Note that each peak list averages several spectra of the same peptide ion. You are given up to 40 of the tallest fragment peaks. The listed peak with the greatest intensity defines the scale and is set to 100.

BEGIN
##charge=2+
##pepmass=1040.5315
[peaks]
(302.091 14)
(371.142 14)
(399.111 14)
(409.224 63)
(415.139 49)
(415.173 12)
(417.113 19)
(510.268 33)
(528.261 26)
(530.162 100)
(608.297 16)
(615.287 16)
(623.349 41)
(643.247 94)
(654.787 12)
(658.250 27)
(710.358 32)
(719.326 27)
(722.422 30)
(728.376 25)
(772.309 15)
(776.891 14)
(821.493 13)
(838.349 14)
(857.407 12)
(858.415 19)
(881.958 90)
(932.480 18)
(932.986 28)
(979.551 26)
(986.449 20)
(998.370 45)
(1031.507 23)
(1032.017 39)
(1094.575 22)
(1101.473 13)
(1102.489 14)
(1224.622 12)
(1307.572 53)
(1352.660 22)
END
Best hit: SETPISLEEN[+0.9840]GTVVLTPHR (0.99)
Modified residues: deamidation on N10
Monoisotopic mass: 2079.0484 Da
Bonds covered: 14 of 18
Residues whose order the peaks leave open: S1-E2, G11-T12, P17-R19
Assignments: 302.091 -> EN[+0.9840]G internal; 409.224 -> y3; 415.173 -> b4; 510.268 -> y4; 528.261 -> b5; 615.287 -> b6; 623.349 -> y5; 710.358 -> b7-H2O; 722.422 -> y6; 728.376 -> b7; 776.891 -> y14++; 821.493 -> y7; 857.407 -> b8; 881.958 -> y16++; 932.480 -> y17++; 932.986 -> y17++ isotope; 979.551 -> y9; 986.449 -> b9; 1031.507 -> prec-H2O++; 1032.017 -> prec-NH3++; 1094.575 -> y10; 1101.473 -> b10; 1102.489 -> b10 isotope; 1352.660 -> y12

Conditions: Sample: Zea mays. The method of fragmentation was CID.